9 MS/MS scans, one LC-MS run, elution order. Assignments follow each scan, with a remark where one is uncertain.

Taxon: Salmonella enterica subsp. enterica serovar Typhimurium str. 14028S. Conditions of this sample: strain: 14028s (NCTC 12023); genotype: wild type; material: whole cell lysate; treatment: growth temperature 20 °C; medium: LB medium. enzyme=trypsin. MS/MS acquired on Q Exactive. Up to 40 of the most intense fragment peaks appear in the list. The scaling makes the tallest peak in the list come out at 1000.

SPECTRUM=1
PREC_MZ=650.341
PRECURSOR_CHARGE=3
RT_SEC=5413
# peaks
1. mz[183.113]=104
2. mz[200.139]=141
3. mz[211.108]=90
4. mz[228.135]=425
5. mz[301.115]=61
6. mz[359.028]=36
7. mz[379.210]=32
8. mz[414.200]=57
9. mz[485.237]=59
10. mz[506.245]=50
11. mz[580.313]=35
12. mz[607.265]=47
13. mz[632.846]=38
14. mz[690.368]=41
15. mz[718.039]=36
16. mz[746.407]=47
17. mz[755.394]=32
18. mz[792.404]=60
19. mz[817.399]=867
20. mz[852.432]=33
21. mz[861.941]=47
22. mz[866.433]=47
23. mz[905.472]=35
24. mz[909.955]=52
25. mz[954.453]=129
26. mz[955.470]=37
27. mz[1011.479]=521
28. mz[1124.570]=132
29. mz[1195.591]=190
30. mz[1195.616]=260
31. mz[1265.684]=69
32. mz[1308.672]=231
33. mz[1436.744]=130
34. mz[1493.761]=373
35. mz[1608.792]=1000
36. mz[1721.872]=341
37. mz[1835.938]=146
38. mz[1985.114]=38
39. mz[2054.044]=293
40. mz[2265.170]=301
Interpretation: INLN[+0.9840]GGAIALGHPLGC[+57.0215]SGAR
Match probability: 0.98
Competing matches: none close
Intensity explained: 76%
Neutral mass: 1948.001 Da
Fragment annotation: 200.14 [a2]; 211.11 [b2-NH3]; 228.14 [b2]; 301.12 [internal N[+0.9840]GGA]; 379.21 [internal ALGH]; 506.25 [y10^2]; 607.27 [y6]; 690.37 [y14^2]; 817.40 [y8]; 852.43 [b18^2]; 909.96 [y19-NH3^2]; 954.45 [y9]; 1011.48 [y10]; 1124.57 [y11]; 1195.59 [y12]; 1308.67 [y13]; 1436.74 [y15]; 1493.76 [y16]; 1608.79 [y17]; 1721.87 [y18]; 1835.94 [y19]

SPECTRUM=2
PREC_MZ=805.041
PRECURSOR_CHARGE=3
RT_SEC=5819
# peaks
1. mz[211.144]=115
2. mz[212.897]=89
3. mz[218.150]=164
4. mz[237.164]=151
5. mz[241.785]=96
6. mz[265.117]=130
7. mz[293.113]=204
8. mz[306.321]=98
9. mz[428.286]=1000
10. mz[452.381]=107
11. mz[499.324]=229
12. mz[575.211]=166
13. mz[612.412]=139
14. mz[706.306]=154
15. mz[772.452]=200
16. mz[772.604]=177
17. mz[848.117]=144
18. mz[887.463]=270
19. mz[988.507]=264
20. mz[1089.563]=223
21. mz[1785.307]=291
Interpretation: YEGQDIVSNASC[+57.0215]TTN[+0.9840]C[+57.0215]LAPLAK
Match probability: 0.90
Competing matches: none close
Intensity explained: 74%
Neutral mass: 2412.101 Da
Fragment annotation: 211.14 [internal PL]; 218.15 [y2]; 265.12 [a2]; 293.11 [b2]; 428.29 [y4]; 499.32 [y5]; 575.21 [b5-H2O]; 612.41 [y6]; 706.31 [b6]; 772.45 [y7]; 887.46 [y8]; 988.51 [y9]; 1089.56 [y10]

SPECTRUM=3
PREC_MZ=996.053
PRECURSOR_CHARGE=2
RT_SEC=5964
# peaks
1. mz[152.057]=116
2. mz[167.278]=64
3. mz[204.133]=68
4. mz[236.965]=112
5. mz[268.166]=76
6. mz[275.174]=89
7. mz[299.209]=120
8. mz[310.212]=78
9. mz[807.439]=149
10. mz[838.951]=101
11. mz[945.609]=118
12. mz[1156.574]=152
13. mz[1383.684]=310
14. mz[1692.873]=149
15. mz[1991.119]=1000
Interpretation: VKAPVIVQFSN[+0.9840]GGASFIAGK
Match probability: 0.90
Competing matches: none close
Intensity explained: 44%
Neutral mass: 1990.091 Da
Fragment annotation: 204.13 [y2]; 268.17 [internal APV]; 275.17 [y3]; 299.21 [b3]; 310.21 [internal PVI]; 807.44 [y9]; 1156.57 [y12]; 1383.68 [y14]; 1692.87 [y17]

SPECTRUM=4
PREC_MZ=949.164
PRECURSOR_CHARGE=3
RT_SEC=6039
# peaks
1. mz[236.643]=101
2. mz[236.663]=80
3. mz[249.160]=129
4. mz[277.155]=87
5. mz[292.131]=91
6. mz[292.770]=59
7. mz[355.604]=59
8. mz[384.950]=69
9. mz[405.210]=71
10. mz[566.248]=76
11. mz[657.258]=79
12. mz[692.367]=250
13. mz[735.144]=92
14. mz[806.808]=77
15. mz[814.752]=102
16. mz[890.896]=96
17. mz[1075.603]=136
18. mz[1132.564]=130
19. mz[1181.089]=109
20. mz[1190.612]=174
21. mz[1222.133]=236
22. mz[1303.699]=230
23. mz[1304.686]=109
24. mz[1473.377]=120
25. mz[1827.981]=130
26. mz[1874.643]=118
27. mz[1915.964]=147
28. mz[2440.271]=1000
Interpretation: LYQPQDATTNPSLILN[+0.9840]AAQIPEYRK
Match probability: 0.85
Competing matches: none close
Intensity explained: 29%
Neutral mass: 2844.470 Da
Fragment annotation: 249.16 [a2]; 277.16 [b2]; 405.21 [b3]; 692.37 [y5]; 1075.60 [y9]; 1190.61 [y10]; 1303.70 [y11]; 1827.98 [y16]

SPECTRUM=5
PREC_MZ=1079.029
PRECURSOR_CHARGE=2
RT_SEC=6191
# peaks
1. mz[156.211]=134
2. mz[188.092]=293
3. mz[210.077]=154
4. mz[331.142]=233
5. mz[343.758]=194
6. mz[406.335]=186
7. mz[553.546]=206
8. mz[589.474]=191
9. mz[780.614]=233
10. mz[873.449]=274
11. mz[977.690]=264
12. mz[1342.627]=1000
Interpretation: C[+57.0215]GIGEIAIPENEPGSSIMPGK at M+1
Match probability: 0.60
Competing matches: none close
Neutral mass: 2156.043 Da (M+1 peak)
Fragment annotation: 331.14 [b3]; 873.45 [y9]; 1342.63 [y13]

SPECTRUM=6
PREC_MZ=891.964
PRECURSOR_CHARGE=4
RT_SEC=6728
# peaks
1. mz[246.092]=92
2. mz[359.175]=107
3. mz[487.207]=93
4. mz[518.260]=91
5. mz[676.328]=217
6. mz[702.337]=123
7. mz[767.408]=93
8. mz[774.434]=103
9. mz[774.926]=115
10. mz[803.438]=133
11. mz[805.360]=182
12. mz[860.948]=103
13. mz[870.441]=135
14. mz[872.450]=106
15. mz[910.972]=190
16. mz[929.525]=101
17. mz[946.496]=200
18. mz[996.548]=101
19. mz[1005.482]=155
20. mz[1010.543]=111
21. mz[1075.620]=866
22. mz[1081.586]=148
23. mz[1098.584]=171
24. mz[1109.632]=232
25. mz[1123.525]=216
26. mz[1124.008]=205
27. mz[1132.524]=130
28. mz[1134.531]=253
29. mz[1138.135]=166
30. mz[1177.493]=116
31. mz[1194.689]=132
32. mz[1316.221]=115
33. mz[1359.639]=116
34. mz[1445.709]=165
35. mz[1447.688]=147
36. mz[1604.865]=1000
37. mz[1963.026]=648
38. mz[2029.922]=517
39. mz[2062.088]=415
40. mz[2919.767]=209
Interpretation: NMITGAAQM[+15.9949]DGAILVVAATDGPMPQTREHILLGR at M+1
Match probability: 0.90
Competing matches: none close
Intensity explained: 34%
Neutral mass: 3563.827 Da (M+1 peak)
Fragment annotation: 246.09 [b2]; 359.18 [b3]; 774.43 [y13^2]; 910.97 [y16^2]; 946.50 [y17^2]; 1177.49 [b12]; 1604.87 [y14]; 1963.03 [y18]; 2062.09 [y19]

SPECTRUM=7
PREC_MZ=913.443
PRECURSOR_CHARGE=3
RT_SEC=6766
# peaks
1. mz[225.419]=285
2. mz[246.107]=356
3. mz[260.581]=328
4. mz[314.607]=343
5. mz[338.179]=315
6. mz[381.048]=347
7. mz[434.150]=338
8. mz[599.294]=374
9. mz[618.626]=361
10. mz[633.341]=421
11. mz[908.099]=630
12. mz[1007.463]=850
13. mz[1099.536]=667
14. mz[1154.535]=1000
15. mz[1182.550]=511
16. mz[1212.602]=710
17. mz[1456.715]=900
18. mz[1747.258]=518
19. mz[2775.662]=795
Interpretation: unassigned
Neutral mass: 2737.307 Da

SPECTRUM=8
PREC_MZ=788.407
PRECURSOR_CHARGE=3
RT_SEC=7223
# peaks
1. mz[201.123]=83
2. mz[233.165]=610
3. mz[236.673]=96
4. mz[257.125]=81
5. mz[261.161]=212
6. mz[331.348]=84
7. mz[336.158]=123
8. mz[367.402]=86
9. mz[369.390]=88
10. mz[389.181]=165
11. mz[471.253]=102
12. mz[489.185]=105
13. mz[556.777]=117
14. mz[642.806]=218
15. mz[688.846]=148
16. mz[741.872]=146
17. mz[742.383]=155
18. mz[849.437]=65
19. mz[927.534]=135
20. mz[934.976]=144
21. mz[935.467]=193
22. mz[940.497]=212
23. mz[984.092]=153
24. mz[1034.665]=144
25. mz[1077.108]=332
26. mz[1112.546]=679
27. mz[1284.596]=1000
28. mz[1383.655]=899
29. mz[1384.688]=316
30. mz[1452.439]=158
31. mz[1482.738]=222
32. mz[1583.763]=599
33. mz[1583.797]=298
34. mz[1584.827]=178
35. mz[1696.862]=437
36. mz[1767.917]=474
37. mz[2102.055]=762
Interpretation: IFSFTALTVVGDGN[+0.9840]GRVGFGYGK
Match probability: 0.85
Competing matches: none close
Intensity explained: 59%
Neutral mass: 2362.199 Da
Fragment annotation: 201.12 [internal TV]; 233.17 [a2]; 261.16 [b2]; 336.16 [internal SFT]; 556.78 [y11^2]; 642.81 [y13^2]; 741.87 [y15^2]; 934.98 [y19^2]; 940.50 [y9]; 1112.55 [y11]; 1284.60 [y13]; 1383.66 [y14]; 1482.74 [y15]; 1583.80 [y16]; 1696.86 [y17]; 1767.92 [y18]

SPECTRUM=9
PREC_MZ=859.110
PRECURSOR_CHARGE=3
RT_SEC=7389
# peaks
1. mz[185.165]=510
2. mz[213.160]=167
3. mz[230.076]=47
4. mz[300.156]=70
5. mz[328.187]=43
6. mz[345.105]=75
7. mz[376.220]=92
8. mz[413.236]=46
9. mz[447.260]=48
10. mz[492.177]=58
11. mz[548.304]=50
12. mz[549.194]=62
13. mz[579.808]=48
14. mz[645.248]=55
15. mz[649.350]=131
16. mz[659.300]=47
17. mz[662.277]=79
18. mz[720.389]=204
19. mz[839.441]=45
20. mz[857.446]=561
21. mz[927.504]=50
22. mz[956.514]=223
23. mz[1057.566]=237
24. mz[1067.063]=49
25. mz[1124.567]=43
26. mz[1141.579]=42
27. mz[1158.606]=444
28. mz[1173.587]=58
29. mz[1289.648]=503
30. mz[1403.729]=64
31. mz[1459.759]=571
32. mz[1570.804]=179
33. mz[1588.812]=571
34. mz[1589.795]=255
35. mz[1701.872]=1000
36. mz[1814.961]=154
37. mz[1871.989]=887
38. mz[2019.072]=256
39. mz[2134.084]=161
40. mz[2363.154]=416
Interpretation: VIN[+0.9840]DNFGIIEGLMTTVHATTATQK
Match probability: 0.95
Competing matches: none close
Intensity explained: 90%
Neutral mass: 2574.308 Da
Fragment annotation: 185.17 [a2]; 213.16 [b2]; 230.08 [internal DN]; 300.16 [internal IEG]; 328.19 [b3]; 345.11 [internal N[+0.9840]DN]; 376.22 [y3]; 447.26 [y4]; 548.30 [y5]; 579.81 [y11^2]; 649.35 [y6]; 720.39 [y7]; 839.44 [y8-H2O]; 857.45 [y8]; 927.50 [y18-H2O^2]; 956.51 [y9]; 1057.57 [y10]; 1067.06 [y20^2]; 1124.57 [y21^2]; 1141.58 [y11-NH3]; 1158.61 [y11]; 1173.59 [b11]; 1289.65 [y12]; 1459.76 [y14]; 1570.80 [y15-H2O]; 1588.81 [y15]; 1701.87 [y16]; 1814.96 [y17]; 1871.99 [y18]; 2019.07 [y19]; 2363.15 [y22]